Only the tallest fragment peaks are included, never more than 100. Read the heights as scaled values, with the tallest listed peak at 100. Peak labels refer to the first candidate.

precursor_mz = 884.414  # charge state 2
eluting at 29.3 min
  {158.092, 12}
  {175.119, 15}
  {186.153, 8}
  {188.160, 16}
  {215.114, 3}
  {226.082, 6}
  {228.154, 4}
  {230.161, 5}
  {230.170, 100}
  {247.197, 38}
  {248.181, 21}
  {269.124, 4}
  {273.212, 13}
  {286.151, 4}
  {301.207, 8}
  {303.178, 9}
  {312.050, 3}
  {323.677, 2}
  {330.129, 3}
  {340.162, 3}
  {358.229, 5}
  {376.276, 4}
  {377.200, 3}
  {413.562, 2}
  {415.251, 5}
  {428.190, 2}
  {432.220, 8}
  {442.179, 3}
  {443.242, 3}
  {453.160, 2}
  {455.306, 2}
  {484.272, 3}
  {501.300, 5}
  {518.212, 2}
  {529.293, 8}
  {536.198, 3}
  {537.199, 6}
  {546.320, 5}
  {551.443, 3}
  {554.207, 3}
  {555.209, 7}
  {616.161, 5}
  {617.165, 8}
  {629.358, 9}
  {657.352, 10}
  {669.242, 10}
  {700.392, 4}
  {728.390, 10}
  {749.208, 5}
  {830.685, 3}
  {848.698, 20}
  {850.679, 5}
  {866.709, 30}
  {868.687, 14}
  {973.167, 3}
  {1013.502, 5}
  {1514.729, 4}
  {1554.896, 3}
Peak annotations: 175.119: y1 | 303.178: y3 | 432.220: y4 | 301.207: b1 | 358.229: b2 | 415.251: b3 | 529.293: b4 | 657.352: b5 | 728.390: b6 | 158.092: y1-17 | 215.114: y2-17 | 286.151: y3-17 | 1013.502: y10-98 | 273.212: a1 | 501.300: a4 | 629.358: a5 | 700.392: a6 | 330.129: int(EEA) | 230.170: cleaved tag
Match: [+229.1629]-AGGNQAAS[+79.9663]QLEEAGR [very strong, 99%]
Molecular formula: C65[13C]4H116N22[15N]O29P
Monoisotopic mass: 1766.8151 Da
Explained intensity: 46%
Cleavages seen: 9 of 14
Taxon: Homo sapiens
Order taken from the database: A7-E11, A13-G14

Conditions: Sample origin: Homo sapiens. Sample details: strain: SGBS; material: preadipocyte cells; extract: TiO2-enriched phosphopeptides; multiplexed conditions: control and GPR146 knockdown, 3 replicates each. Digestion protease: trypsin. Spectra were acquired by HCD fragmentation; the instrument was Orbitrap Fusion Lumos.